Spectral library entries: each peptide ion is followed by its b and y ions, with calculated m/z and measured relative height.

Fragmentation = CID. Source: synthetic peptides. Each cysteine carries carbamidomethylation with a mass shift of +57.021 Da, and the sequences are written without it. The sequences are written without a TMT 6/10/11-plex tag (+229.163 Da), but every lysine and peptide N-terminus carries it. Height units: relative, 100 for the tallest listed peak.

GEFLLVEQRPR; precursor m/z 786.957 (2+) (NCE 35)
1017.582;100 <b7>
556.331;53 <y4>
676.387;48 <b4>
888.539;42 <b6>
651.374;35 <b9(2+)>
789.471;26 <b5>
563.303;24 <b3>
416.234;23 <b2>
699.901;16 <b10(2+)>
579.343;15 <y9(2+)>
1301.741;15 <b9>
685.374;14 <y5>
1157.679;14 <y9>
272.172;12 <y2>
897.526;11 <y7>
1145.640;10 <b8>
1398.794;8 <b10>
1010.611;7 <y8>
287.192;4 <b1>
343.191;3 <y5(2+)>
428.273;2 <y3>
643.864;2 <y10(2+)>
1286.722;2 <y10>

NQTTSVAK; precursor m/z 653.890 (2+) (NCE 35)
835.509;100 <y6>
447.313;93 <y2>
376.276;90 <y1>
860.468;79 <b6>
633.413;78 <y4>
546.381;60 <y3>
734.461;57 <y5>
472.272;54 <b2>
344.213;51 <b1>
931.505;50 <b7>
573.319;48 <b3>
674.367;48 <b4>
761.399;45 <b5>
963.567;45 <y7>
367.734;5 <y5(2+)>

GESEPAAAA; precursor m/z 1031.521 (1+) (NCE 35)
942.473;100 <b8>
632.309;97 <b4>
871.436;81 <b7>
800.399;35 <b6>
503.266;15 <b3>
416.234;11 <b2>
729.362;9 <b5>
400.219;1 <y5>
745.336;1 <y8>

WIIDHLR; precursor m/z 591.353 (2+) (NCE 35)
757.445;100 <b4>
425.262;80 <y3>
447.755;10 <b5(2+)>
766.457;9 <y6>
416.250;8 <b1>
529.334;7 <b2>
1007.588;6 <b6>
894.503;5 <b5>
175.119;4 <y1>
504.297;3 <b6(2+)>
642.418;3 <b3>
653.373;3 <y5>
540.289;2 <y4>
288.203;1 <y2>

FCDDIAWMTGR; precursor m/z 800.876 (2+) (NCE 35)
767.323;100 <b4>
834.429;89 <y7>
652.296;71 <b3>
949.456;63 <y8>
951.444;43 <b6>
1224.514;20 <y10>
1137.524;19 <b7>
880.407;15 <b5>
721.345;14 <y6>
1268.564;12 <b8>
377.239;11 <b1>
650.308;11 <y5>
1426.633;9 <b10>
464.229;8 <y4>
537.269;8 <b2>
1064.483;7 <y9>
1369.612;3 <b9>
333.188;2 <y3>
475.232;2 <y8(2+)>
612.760;2 <y10(2+)>
325.658;1 <y5(2+)>

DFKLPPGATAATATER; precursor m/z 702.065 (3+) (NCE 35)
481.807;100 <b4(2+)>
1142.580;84 <y12>
425.265;75 <b3(2+)>
571.794;67 <y12(2+)>
962.608;58 <b4>
1045.527;51 <y11>
530.334;47 <b5(2+)>
880.499;45 <y15(2+)>
642.889;32 <b8(2+)>
764.450;29 <b11(2+)>
849.523;27 <b3>
965.538;24 <b15(2+)>
607.371;22 <b7(2+)>
719.368;22 <y7>
820.416;22 <y8>
948.474;21 <y10>
806.965;20 <y14(2+)>
648.331;18 <y6>
345.197;17 <b1>
728.932;17 <b10(2+)>
850.493;17 <b13(2+)>
891.453;17 <y9>
693.413;13 <b9(2+)>
814.974;13 <b12(2+)>
523.267;11 <y11(2+)>
492.266;8 <b2>
577.294;8 <y5>
1255.664;7 <y13>
476.246;5 <y4>
578.860;4 <b6(2+)>
628.336;4 <y13(2+)>
901.017;4 <b14(2+)>
304.162;1 <y2>
410.712;1 <y8(2+)>
1059.660;1 <b5>
1284.772;1 <b8>

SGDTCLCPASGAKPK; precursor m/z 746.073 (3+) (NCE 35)
874.484;100 <y12(2+)>
473.328;85 <y2>
489.251;70 <b3>
607.387;62 <y8(2+)>
882.445;60 <b13(2+)>
1023.444;42 <b7>
687.402;38 <y9(2+)>
863.413;31 <b6>
1213.767;29 <y8>
523.342;23 <y6(2+)>
958.645;21 <y5>
1045.677;20 <y6>
376.276;16 <y1>
479.826;15 <y5(2+)>
931.997;14 <y13(2+)>
750.329;12 <b5>
830.586;11 <y3>
823.960;10 <y11(2+)>
901.624;10 <y4>
960.508;10 <y14(2+)>
590.298;9 <b4>
415.797;8 <y3(2+)>
1116.714;7 <y7>
1335.587;7 <b11>
1191.534;6 <b9>
317.202;5 <b1>
558.861;5 <y7(2+)>
374.224;4 <b2>
451.315;4 <y4(2+)>
930.971;4 <b14(2+)>
1406.624;4 <b12>
1278.566;3 <b10>
1373.797;2 <y9>
1120.496;1 <b8>
1763.882;1 <b13>

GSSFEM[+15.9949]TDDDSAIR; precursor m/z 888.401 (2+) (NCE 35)
446.272;100 <y4>
676.326;83 <y6>
561.299;67 <y5>
1330.531;67 <b10>
1100.477;50 <b8>
1215.504;50 <b9>
737.367;33 <b5>

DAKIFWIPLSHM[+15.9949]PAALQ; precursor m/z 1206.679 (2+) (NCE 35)
1332.808;100 <b7>
1133.645;52 <b16(2+)>
957.539;45 <b12(2+)>
1080.551;41 <y10>
1077.103;30 <b15(2+)>
1034.584;29 <y16(2+)>
1219.724;27 <b6>
884.022;19 <b11(2+)>
1033.645;17 <b5>
1041.584;16 <b14(2+)>
886.576;14 <b4>
870.414;13 <y8>
499.287;11 <y5>
1542.945;11 <b9>
1767.036;10 <b11>
773.492;9 <b3>
1914.071;8 <b12>
1629.977;7 <b10>
815.492;6 <b10(2+)>
1379.714;5 <y12>
783.382;4 <y7>
1526.782;4 <y13>
771.976;3 <b9(2+)>
1006.066;3 <b13(2+)>
1193.635;3 <y11>
345.197;2 <b1>
646.323;2 <y6>
983.498;2 <y9>
999.066;2 <y15(2+)>
690.361;1 <y12(2+)>
1429.861;1 <b8>
1639.866;1 <y14>

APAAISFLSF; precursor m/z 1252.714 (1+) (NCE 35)
1087.635;100 <b9>
1000.603;83 <b8>
952.514;64 <y9>
887.519;63 <b7>
653.418;37 <b5>
740.450;35 <b6>
540.334;31 <b4>
469.297;12 <b3>
713.387;7 <y6>
784.424;3 <y7>
398.260;2 <b2>
600.303;1 <y5>